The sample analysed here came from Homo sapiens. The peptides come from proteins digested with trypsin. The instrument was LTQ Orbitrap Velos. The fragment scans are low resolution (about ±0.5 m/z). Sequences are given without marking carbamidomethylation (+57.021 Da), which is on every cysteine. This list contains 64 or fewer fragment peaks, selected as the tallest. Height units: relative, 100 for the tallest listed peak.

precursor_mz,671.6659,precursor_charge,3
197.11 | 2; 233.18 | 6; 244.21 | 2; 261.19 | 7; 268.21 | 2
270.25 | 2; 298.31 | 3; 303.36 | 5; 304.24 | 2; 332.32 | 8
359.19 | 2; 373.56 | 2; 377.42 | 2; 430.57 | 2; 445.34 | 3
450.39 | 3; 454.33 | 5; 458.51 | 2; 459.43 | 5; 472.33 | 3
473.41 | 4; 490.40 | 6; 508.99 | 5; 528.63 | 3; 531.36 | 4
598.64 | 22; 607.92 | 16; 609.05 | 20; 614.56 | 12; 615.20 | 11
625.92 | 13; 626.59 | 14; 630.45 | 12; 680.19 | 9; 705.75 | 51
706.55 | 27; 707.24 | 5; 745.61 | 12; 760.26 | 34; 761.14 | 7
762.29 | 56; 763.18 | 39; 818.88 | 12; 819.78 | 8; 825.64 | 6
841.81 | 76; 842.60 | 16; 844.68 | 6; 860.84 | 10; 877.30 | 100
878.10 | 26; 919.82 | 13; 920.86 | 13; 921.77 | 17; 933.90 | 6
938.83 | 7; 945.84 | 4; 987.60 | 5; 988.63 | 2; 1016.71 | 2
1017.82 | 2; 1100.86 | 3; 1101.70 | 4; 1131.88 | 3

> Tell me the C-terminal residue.
R, arginine.

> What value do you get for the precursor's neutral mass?
2011.976 Da, calculated as (m/z − 1.00728) × 3.

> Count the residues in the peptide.
17 residues in total.

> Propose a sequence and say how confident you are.
M[Oxidation]LAYCVQDATVVDVEKR
Estimated probability: 99%

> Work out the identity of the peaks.
233.18 is a2; 261.19 is b2; 303.36 is y2; 332.32 is b3; 473.41 is y8(2+); 490.40 is b8-H2O(2+); 508.99 is y9(2+); 531.36 is y4; 625.92 is b11-H2O(2+); 630.45 is y11(2+); 680.19 is y12(2+); 745.61 is y6; 760.26 is y13(2+); 841.81 is y14(2+); 844.68 is y7; 877.30 is y15(2+); 919.82 is b16(2+); 1016.71 is y9

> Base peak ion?
The ion y15(2+) accounts for m/z 877.30: the last 15 residues (AYCVQDATVVDVEKR), charge 2+.

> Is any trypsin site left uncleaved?
1, C-terminal to K16.

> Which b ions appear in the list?
b2, b3 and b16.

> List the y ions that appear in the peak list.
y2, y4, y6, y7, y8, y9, y11, y12, y13, y14 and y15.